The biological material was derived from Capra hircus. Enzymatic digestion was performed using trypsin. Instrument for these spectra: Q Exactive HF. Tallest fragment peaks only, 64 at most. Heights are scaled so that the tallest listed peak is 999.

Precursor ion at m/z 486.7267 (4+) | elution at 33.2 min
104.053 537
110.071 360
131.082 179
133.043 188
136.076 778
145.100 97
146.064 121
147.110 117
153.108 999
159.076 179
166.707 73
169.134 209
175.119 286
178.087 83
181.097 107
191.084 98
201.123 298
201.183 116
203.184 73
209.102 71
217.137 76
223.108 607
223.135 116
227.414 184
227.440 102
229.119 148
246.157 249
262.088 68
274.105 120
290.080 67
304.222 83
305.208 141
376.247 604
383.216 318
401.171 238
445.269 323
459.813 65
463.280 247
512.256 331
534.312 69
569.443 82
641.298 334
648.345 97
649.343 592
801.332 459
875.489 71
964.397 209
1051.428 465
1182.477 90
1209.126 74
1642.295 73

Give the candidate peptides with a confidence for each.
(itraq8)-ASADLMSYC(cam)EEHAR
ID confidence: confident, 99%

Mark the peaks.
104.053 = immonium M | 110.071 = immonium H | 131.082 = int SA-CO | 133.043 = immonium C(cam) | 136.076 = immonium Y | 159.076 = int SA | 175.119 = y1 | 201.123 = int DL-CO | 209.102 = int HA | 229.119 = int DL | 246.157 = y2 | 262.088 = int C(cam)E-CO | 274.105 = int SAD | 290.080 = int C(cam)E | 376.247 = b1 | 383.216 = y3 | 401.171 = y6++ | 445.269 = b2-H2O | 463.280 = b2 | 512.256 = y4 | 534.312 = b3 | 641.298 = y5 | 649.343 = b4 | 801.332 = y6 | 964.397 = y7 | 1051.428 = y8 | 1182.477 = y9